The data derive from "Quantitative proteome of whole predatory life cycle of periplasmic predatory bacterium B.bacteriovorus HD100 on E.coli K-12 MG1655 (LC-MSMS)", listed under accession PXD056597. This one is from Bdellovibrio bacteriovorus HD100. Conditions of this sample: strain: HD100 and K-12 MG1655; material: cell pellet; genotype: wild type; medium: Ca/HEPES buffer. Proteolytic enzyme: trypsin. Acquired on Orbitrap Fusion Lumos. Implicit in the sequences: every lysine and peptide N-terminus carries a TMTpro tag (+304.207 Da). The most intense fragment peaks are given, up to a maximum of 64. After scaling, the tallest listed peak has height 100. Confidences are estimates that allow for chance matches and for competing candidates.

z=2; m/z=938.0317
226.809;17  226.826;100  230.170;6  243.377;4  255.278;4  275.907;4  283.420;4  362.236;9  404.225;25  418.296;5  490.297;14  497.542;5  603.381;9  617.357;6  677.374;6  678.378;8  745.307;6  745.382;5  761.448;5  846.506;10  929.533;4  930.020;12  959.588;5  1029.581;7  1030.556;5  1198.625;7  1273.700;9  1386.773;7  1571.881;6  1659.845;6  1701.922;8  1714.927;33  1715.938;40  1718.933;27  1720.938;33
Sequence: GQISGVLIQGVDTQR
Match probability: 90%
Modified residues: only the fixed ones
Elemental formula: C74[13C]7H140N22[15N]2O26
Calculated monoisotopic mass: 1874.0546 Da
Bonds covered: 6 of 14
From protein: Lipoprotein releasing system transmembrane protein (lolC, Q6MMY1)
Protein positions: 102-116
Organism: Bdellovibrio bacteriovorus
Matched peaks:
mz,ion
404.23,y3
490.30,b2
846.51,b6
362.24,b1
603.38,b3
1029.58,y9
959.59,b7
929.53,precursor-NH3^2+